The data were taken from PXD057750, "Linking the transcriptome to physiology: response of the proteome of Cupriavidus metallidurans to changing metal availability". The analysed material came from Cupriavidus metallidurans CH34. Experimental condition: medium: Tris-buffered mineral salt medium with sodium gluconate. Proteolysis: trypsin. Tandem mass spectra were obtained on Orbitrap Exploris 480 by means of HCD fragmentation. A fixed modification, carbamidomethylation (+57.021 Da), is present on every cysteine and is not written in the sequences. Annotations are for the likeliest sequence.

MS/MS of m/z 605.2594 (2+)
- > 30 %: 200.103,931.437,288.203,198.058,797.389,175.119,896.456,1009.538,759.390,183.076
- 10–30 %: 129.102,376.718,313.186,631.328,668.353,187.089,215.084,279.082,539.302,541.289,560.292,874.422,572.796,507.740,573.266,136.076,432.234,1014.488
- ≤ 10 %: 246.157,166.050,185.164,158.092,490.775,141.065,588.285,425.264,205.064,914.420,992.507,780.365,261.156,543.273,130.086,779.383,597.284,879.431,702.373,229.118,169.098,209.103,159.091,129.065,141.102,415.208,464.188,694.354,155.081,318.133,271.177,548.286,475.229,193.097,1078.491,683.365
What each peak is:
* 158.09 = y1-NH3
* 159.09 = immonium W
* 175.12 = y1
* 200.10 = int(GAA)
* 215.08 = b2-CH4SO
* 246.16 = y2
* 279.08 = b2
* 415.21 = y3-NH3
* 432.23 = y3
* 543.27 = y4-NH3
* 560.29 = y4
* 631.33 = y5
* 702.37 = y6
* 759.39 = y7
* 874.42 = y8
* 914.42 = y9-NH3
* 931.44 = y9
Assignment: MM[Oxidation]GDGAAQWAR (60%); or M[Oxidation]MGDGAAQWAR (40%)
Too few site-determining ions to place the modification firmly.
Measured neutral mass: 1208.504 Da